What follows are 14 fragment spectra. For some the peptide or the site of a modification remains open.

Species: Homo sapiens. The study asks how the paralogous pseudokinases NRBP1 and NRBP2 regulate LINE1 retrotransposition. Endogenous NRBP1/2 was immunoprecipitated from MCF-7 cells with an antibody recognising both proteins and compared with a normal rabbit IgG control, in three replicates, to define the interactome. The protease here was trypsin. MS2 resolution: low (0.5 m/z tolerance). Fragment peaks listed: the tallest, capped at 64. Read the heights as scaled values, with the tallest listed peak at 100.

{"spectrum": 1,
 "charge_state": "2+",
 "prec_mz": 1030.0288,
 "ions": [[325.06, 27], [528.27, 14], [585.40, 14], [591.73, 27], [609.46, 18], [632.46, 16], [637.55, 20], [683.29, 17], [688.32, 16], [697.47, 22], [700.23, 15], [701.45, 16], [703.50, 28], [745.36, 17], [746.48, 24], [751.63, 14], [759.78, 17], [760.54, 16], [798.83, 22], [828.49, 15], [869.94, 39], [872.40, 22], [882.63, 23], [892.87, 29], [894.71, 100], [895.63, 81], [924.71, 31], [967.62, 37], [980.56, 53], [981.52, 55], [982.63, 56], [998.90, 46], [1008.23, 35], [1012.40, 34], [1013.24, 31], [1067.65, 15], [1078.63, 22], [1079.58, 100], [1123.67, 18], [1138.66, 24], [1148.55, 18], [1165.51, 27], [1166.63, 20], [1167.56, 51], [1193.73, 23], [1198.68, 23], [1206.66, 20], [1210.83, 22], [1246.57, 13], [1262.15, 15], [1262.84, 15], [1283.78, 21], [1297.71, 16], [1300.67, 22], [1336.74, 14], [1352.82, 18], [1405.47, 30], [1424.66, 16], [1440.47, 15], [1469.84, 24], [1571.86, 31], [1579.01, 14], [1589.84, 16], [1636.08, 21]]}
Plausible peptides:
* [Acetyl]-AQIAGYLYGVSPPDNPQVK 35%
* anything else 65%
Precursor neutral mass: 2058.043 Da
Identified fragments: y5 (585.40), y6 (700.23), y8 (894.71), y9 (981.52), y12 (1300.67), b10 (1078.63), b11 (1165.51), b12 (1262.84), y6-NH3 (683.29), b11-NH3 (1148.55), b11 isotope (1166.63)

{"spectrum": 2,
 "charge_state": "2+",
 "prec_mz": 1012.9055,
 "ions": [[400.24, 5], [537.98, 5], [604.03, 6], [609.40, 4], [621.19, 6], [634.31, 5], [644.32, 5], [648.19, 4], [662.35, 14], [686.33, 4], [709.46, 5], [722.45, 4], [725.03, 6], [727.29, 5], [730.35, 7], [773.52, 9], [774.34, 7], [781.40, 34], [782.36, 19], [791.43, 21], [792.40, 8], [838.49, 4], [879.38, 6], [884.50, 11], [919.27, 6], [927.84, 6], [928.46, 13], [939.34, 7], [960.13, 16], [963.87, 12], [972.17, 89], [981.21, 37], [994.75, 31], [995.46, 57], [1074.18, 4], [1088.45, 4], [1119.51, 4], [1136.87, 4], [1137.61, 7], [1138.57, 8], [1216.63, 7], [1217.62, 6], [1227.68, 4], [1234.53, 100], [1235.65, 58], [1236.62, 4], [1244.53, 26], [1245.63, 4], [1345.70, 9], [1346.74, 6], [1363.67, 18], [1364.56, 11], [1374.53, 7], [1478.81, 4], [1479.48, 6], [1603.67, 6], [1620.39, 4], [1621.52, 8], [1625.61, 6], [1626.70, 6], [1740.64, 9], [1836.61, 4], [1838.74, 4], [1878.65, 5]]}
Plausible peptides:
* [Acetyl]-KNDM[Oxidation]DEPPSGDFGGDEEK 90%
Elemental formula: C82H121N21O37S | Precursor mass error: +0.6 ppm | Explained intensity: 49% | Precursor neutral mass: 2023.796 Da
Identified fragments: y7 (781.40), y11 (1137.61), y12 (1234.53), y13 (1363.67), y15 (1625.61), y16 (1740.64), y17++ (927.84), b3 (400.24), b5 (662.35), b6 (791.43), b11 (1244.53), b17 (1878.65), y8-NH3 (879.38), y11-H2O (1119.51), y13-H2O (1345.70), b5-H2O (644.32), b6-H2O (773.52), b12-NH3 (1374.53), b15-NH3 (1603.67), y7 isotope (782.36), b6 isotope (792.40), y12 isotope (1235.65), b11 isotope (1245.63), y13-H2O isotope (1346.74), y13 isotope (1364.56), y15 isotope (1626.70)

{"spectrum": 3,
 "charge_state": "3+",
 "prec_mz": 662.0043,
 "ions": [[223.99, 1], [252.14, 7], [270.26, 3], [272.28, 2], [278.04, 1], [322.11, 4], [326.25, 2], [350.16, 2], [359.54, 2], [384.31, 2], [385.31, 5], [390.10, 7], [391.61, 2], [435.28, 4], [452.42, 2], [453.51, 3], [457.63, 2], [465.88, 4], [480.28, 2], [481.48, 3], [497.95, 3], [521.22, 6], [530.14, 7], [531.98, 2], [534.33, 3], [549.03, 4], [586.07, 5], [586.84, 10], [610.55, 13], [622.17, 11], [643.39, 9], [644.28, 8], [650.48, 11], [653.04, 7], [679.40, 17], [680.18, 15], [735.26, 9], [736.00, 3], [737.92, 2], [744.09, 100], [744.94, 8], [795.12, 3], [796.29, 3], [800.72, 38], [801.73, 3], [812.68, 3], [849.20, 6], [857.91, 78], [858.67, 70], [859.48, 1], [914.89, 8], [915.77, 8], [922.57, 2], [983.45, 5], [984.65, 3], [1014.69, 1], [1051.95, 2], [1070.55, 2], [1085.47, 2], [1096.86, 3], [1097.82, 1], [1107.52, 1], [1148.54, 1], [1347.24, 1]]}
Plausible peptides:
* E[Methyl]QLLEAALHGPMKTEM[Oxidation]R 80%
* E[Methyl]QLLEAALHGPM[Oxidation]KTEMR 10%
* anything else 10%
The site of the modification is ambiguous.
Precursor neutral mass: 1982.991 Da
Identified fragments (top candidate): y2 (322.11), y12++ (679.40), y13++ (744.09), y14++ (800.72), b2 (272.28), b3 (385.31), b12++ (653.04), b4-H2O (480.28), y13-H2O++ or y13-NH3++ (735.26)

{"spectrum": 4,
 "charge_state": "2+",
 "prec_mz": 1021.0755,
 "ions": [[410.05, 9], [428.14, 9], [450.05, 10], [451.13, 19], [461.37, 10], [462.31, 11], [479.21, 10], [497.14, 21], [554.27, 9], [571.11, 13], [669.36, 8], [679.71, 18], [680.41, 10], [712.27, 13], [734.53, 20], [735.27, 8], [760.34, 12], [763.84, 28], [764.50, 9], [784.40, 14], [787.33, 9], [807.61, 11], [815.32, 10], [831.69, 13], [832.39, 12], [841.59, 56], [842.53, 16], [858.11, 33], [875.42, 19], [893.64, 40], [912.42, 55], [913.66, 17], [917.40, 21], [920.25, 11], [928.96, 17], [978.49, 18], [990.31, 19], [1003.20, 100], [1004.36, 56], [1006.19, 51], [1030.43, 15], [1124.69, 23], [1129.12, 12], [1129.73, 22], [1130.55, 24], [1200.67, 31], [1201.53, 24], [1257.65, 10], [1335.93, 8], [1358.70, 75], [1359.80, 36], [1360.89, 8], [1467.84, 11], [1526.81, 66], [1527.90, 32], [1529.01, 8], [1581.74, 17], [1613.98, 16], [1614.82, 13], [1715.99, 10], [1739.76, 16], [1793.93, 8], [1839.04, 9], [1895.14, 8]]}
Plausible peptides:
* [Delta:H(2)C(2)]-SAAATSPAPHLVAGPLLGTVGK 70%
* anything else 30%
Precursor neutral mass: 2040.136 Da
Identified fragments: y5 (461.37), y8 (784.40), y9 (841.59), y10 (912.42), y12 (1124.69), y14 (1358.70), y16 (1526.81), y16++ (763.84), y17 (1613.98), y17++ (807.61), y18++ (858.11), y19++ (893.64), y20++ (928.96), b5 (428.14), b10 (917.40), b11 (1030.43), b12 (1129.73), b13 (1200.67), b14 (1257.65), b16 (1467.84), b16++ (734.53), b21 (1895.14), y7-H2O (669.36), y20-H2O (1839.04), b5-H2O (410.05), b6-H2O (497.14), y9 isotope (842.53), b13 isotope (1201.53), y14 isotope (1359.80), y16 isotope (1527.90), y17 isotope (1614.82)

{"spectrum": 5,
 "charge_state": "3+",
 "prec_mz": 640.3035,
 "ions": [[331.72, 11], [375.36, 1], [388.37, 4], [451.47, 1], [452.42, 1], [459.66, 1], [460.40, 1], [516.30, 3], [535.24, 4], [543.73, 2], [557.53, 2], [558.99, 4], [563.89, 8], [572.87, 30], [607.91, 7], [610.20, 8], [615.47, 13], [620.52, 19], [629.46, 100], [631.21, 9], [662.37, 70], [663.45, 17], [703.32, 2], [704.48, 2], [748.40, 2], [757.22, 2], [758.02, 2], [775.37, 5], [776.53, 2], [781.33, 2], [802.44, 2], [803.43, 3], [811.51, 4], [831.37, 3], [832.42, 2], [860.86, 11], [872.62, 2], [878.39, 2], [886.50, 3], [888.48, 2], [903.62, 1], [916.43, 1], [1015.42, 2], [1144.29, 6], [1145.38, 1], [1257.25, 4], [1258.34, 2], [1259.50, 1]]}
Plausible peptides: no reliable match
Precursor neutral mass: 1917.889 Da

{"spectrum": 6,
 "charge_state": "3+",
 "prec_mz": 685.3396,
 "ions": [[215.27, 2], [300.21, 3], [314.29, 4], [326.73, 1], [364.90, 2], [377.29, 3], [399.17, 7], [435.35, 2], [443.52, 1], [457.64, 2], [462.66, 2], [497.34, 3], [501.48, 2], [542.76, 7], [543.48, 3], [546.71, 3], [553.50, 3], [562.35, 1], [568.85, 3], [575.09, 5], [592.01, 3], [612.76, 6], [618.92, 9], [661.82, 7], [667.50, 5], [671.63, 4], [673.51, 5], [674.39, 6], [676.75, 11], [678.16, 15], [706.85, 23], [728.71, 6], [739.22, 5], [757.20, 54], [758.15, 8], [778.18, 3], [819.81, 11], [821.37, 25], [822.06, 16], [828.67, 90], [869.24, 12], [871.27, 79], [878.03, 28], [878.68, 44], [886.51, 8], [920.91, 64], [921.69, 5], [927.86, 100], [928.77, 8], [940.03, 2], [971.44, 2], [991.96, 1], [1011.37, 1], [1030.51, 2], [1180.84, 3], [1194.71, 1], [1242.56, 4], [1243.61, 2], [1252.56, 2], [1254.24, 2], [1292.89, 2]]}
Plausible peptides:
* AEVVE[Methyl]TTQVYTEEETRR 85%
* anything else 15%
Elemental formula: C86H140N24O34 | Precursor mass error: +0.3 ppm | Explained intensity: 49% | Precursor neutral mass: 2052.997 Da
Identified fragments: y6 (819.81), y7 (920.91), y9++ (592.01), y12++ (757.20), y13++ (828.67), y14++ (878.03), y15++ (927.86), y14-H2O++ (869.24)

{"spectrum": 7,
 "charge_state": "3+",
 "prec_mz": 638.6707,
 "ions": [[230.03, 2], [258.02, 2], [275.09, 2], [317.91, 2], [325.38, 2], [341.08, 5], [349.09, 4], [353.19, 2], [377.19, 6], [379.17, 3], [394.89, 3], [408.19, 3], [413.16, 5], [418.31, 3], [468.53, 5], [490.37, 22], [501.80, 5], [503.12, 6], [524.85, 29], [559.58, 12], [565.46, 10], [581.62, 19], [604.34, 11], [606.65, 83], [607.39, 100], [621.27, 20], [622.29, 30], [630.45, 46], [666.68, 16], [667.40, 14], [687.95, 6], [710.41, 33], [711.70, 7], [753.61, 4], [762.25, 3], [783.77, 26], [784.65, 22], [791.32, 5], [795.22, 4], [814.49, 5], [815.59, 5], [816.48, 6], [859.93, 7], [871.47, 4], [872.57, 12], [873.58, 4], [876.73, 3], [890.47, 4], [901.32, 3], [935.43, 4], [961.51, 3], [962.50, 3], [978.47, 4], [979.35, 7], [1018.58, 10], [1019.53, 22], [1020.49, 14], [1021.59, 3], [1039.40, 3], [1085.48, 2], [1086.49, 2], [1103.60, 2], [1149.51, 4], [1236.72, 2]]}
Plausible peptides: no confident match
Precursor neutral mass: 1912.990 Da

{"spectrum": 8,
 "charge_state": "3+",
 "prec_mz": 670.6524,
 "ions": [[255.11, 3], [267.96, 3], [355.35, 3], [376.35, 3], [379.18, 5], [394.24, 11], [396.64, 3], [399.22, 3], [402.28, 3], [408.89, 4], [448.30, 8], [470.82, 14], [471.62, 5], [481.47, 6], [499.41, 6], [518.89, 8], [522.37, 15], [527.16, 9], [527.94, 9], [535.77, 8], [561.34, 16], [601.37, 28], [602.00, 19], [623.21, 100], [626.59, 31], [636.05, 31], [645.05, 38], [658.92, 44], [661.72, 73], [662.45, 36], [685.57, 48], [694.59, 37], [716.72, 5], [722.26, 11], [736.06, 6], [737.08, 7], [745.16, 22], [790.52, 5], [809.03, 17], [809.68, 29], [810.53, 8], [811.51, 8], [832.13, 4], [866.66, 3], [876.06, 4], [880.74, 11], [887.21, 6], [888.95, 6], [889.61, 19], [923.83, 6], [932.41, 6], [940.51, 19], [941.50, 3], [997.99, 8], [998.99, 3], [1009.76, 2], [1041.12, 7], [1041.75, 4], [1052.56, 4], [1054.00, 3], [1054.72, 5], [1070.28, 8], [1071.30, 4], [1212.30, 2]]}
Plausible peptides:
* [Delta:H(2)C(2)]-KGHVLSYEGGM[Oxidation]SVTQC[Carbamidomethyl]SK 75%
* anything else 25%
Precursor neutral mass: 2008.935 Da
Identified fragments: y3 (394.24), y4 (522.37), y5 (623.21), y6 (722.26), y10++ (535.77), b4 (448.30), b5 (561.34), b8 (940.51), b8++ (470.82), b9++ (499.41), b10 (1054.72), b11++ (601.37), b12++ (645.05), b13++ (694.59), b14++ (745.16), b15++ (809.03), b16++ (888.95), b17++ (932.41), b10-H2O++ (518.89), b12-H2O++ (636.05), b13-H2O++ (685.57), b8 isotope (941.50)

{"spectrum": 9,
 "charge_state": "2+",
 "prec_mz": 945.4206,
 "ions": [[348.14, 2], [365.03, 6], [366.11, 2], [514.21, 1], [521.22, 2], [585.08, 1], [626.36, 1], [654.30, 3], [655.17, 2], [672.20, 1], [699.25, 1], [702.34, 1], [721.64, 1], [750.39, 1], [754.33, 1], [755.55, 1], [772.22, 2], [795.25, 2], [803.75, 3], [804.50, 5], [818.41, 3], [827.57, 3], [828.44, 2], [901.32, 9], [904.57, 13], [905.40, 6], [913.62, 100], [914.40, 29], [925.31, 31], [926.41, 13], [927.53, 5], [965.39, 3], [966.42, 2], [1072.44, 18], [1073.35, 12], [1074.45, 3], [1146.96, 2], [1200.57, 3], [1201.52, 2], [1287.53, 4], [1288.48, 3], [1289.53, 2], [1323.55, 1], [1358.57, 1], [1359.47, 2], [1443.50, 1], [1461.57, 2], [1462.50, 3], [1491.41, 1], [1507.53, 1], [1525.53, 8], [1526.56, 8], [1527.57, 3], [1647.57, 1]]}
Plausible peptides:
* GPETM[Oxidation]ASKFPSSSSDW[Trp->Kynurenin]R 85%
* anything else 15%
Elemental formula: C79H120N22O30S | Precursor mass error: +0.3 ppm | Explained intensity: 37% | Precursor neutral mass: 1888.827 Da
Identified fragments: y2 (365.03), y5 (654.30), y8 (925.31), y9 (1072.44), y10 (1200.57), y11 (1287.53), y14++ (803.75), b8 (818.41), b9 (965.39), b13 (1323.55), b15 (1525.53), y2 isotope (366.11), y5 isotope (655.17), y8 isotope (926.41), b9 isotope (966.42), y9 isotope (1073.35), y10 isotope (1201.52), y11 isotope (1288.48), b15 isotope (1526.56)

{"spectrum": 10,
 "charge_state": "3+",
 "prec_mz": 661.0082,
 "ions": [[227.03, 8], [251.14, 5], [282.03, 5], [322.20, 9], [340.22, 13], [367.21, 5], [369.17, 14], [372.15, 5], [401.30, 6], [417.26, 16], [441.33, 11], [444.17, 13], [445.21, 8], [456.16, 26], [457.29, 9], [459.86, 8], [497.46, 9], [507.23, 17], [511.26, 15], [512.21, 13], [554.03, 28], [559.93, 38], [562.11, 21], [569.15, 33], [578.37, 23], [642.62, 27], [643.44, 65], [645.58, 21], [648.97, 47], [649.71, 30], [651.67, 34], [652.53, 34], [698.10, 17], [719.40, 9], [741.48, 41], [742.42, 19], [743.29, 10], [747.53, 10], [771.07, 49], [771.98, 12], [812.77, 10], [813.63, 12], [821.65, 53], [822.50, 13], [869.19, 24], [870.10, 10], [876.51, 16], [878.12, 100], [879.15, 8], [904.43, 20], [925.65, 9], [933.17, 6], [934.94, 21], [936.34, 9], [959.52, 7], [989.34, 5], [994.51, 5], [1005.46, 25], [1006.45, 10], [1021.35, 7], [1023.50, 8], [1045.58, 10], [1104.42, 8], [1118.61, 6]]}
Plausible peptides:
* [Delta:H(2)C(2)]-ISLTSLHSASSNTSLSGHR 75%
* anything else 25%
Precursor neutral mass: 1980.003 Da
Identified fragments: y3 (369.17), y4 (456.16), y5 (569.15), y10 (1045.58), y15++ (771.07), y16++ (821.65), y17++ (878.12), b2 (227.03), b3 (340.22), b4 (441.33), b9 (936.34), b10 (1023.50), b18++ (904.43), b3-H2O (322.20), b9-H2O++ (459.86), y4 isotope (457.29)

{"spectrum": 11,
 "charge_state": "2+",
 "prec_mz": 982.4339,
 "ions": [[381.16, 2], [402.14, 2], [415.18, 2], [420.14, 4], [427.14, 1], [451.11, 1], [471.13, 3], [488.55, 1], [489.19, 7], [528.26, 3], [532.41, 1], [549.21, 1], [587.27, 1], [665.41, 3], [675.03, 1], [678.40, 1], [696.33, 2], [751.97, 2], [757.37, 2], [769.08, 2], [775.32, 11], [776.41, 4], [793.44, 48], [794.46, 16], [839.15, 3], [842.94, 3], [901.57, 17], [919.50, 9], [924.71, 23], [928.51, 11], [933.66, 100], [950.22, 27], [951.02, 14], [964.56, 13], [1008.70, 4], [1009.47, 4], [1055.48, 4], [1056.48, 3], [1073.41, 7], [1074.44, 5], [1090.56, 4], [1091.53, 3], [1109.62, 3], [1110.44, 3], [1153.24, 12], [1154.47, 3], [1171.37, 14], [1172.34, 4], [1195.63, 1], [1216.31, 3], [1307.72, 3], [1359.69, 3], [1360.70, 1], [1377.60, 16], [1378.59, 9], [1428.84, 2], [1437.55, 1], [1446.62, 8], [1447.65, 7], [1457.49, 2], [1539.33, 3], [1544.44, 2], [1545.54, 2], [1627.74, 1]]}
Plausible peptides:
* M[Oxidation]GSKS[Phospho]PGNTSQPPAFFSK 85%
* anything else 15%
Elemental formula: C82H127N22O30PS | Precursor mass error: -0.7 ppm | Explained intensity: 59% | Precursor neutral mass: 1962.853 Da
Identified fragments: y3 (381.16), y4 (528.26), y6 (696.33), y7 (793.44), y10 (1109.62), y13 (1377.60), b4 (420.14), b11 (1171.37), y7-H2O (775.32), y13-H2O (1359.69), y14-H3PO4 (1446.62), b5-H3PO4 (489.19), b8-H3PO4 (757.37), b11-H3PO4 (1073.41), b11-H2O (1153.24), p-H3PO4++ (933.66), y7 isotope (794.46), b11-H3PO4 isotope (1074.44), b11 isotope (1172.34), y13 isotope (1378.59), y14-H3PO4 isotope (1447.65)

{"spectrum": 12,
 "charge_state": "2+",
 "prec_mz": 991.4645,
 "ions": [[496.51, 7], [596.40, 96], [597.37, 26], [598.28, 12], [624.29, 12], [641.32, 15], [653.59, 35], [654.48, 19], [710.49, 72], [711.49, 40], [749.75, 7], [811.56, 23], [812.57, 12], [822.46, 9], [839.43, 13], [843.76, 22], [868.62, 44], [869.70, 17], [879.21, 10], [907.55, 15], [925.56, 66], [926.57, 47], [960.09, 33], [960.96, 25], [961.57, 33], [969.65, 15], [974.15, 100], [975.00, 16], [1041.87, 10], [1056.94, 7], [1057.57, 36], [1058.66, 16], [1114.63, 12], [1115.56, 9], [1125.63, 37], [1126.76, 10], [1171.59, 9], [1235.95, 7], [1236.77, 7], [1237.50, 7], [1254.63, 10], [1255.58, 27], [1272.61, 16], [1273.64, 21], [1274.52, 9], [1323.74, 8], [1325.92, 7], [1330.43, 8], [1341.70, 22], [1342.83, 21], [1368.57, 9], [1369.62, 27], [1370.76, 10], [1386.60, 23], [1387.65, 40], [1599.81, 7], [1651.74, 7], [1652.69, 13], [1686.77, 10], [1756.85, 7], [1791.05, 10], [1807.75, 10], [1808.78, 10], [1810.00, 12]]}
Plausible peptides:
* [Delta:H(2)C(2)]-QAASQESEEAGGTGGPPAGVR 85%
* anything else 15%
Precursor mass error: +0.4 ppm | Explained intensity: 68% | Precursor neutral mass: 1980.914 Da
Identified fragments: y6 (596.40), y7 (653.59), y8 (710.49), y9 (811.56), y10 (868.62), y11 (925.56), y13 (1125.63), y15 (1341.70), y18++ (843.76), y19 (1756.85), y19++ (879.21), b6 (641.32), b10 (1057.57), b11 (1114.63), b12 (1171.59), b13 (1272.61), b15 (1386.60), b18 (1651.74), b20 (1807.75), y11-H2O (907.55), y15-H2O (1323.74), b6-NH3 (624.29), b8-H2O (839.43), b13-NH3 (1255.58), b15-H2O (1368.57), b15-NH3 (1369.62), y14 or b13-H2O (1254.63), y6 isotope (597.37), y7 isotope (654.48), y8 isotope (711.49), y9 isotope (812.57), y10 isotope (869.70), y11 isotope (926.57), b10 isotope (1058.66), b11 isotope (1115.56), y13 isotope (1126.76), y15 isotope (1342.83), b15-NH3 isotope (1370.76), b20 isotope (1808.78)

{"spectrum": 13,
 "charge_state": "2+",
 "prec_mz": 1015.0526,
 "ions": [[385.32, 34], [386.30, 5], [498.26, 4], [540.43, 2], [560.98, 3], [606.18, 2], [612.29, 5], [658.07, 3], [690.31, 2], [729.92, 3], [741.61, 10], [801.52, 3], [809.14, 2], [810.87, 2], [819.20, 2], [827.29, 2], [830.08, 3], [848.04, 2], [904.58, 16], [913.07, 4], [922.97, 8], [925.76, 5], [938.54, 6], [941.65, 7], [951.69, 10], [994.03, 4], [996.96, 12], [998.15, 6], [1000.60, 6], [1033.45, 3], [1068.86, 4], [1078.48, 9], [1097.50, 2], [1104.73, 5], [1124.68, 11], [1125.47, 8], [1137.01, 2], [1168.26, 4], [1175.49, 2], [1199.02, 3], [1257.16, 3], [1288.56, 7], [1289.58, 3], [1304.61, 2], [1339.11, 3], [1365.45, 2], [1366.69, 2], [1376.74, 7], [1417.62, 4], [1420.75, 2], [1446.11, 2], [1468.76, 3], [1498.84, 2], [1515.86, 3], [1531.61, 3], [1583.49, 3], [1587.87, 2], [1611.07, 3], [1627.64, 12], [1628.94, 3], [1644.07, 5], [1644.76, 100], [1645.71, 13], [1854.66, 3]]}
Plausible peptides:
* GLIE[Methyl]IISNAAEYENIPIR 65%
* anything else 35%
Precursor neutral mass: 2028.091 Da
Identified fragments: y3 (385.32), y4 (498.26), y5 (612.29), y6 (741.61), y7 (904.58), y8 (1033.45), y9 (1104.73), y12 (1376.74), b5 (540.43), b9 (925.76), b10 (996.96), b12 (1288.56), b13 (1417.62), b15 (1644.76), b15-NH3 (1627.64), y3 isotope (386.30), b10 isotope (998.15), b15 isotope (1645.71)

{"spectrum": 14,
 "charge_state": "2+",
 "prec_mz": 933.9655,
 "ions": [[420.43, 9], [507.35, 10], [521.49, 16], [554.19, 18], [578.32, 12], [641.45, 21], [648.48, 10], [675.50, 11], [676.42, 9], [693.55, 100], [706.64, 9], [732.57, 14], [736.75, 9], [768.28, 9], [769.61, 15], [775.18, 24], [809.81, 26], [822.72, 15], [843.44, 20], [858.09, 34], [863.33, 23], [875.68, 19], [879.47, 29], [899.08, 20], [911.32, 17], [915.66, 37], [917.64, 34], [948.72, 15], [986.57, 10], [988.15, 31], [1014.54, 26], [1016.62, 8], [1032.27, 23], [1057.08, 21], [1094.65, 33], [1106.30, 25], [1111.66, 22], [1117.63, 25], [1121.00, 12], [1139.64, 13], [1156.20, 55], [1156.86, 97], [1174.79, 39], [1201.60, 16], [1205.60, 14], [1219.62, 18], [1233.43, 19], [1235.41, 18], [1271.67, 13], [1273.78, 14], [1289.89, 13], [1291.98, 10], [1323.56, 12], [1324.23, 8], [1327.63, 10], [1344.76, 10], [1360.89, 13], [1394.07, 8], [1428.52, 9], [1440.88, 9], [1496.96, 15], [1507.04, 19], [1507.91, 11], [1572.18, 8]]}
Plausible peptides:
* [Acetyl]-LYQEVEIASVDAFQGR 90%
Elemental formula: C83H127N21O28 | Precursor mass error: +0.3 ppm | Explained intensity: 32% | Precursor neutral mass: 1865.916 Da
Identified fragments: y4 (507.35), y5 (578.32), y6 (693.55), y8 (879.47), y12 (1291.98), y14++ (775.18), b5 (675.50), b7 (917.64), b10 (1174.79), b11 (1289.89), b12 (1360.89), y12-H2O (1273.78), b10-H2O (1156.86), b11-H2O (1271.67)